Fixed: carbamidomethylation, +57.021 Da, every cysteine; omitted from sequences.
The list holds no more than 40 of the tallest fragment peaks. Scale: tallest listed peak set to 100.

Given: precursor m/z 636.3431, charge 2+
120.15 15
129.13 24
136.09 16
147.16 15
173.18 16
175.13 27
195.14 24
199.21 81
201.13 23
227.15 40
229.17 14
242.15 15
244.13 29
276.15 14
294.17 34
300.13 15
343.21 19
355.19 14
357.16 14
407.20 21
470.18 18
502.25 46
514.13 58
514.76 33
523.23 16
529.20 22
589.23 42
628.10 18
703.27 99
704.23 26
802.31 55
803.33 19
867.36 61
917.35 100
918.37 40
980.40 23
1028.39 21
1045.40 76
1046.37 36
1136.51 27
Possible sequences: {"LLQDVNSPVMR": "99%"}
Monoisotopic mass: 1270.6704 Da | Precursor error: +1.0 ppm | Bonds covered: 8 of 10
Identified fragments: y1 (175.13), a2 (199.21), b2 (227.15), y6-H2O++ (343.21), b3 (355.19), b4 (470.18), y4 (502.25), y9++ (523.23), y5 (589.23), p-NH3++ (628.10), y6 (703.27), y6 isotope (704.23), y7 (802.31), y7 isotope (803.33), b8 (867.36), y8 (917.35), y8 isotope (918.37), y9-NH3 (1028.39), y9 (1045.40), y9 isotope (1046.37)

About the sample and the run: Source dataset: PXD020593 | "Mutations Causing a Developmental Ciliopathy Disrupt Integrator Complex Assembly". Species listed for the study: Drosophila melanogaster and Homo sapiens. Experimental condition: strain: S2. Peptides were produced with trypsin as the protease. Instrument: Orbitrap Fusion. The fragment scans are low resolution (about ±0.5 m/z).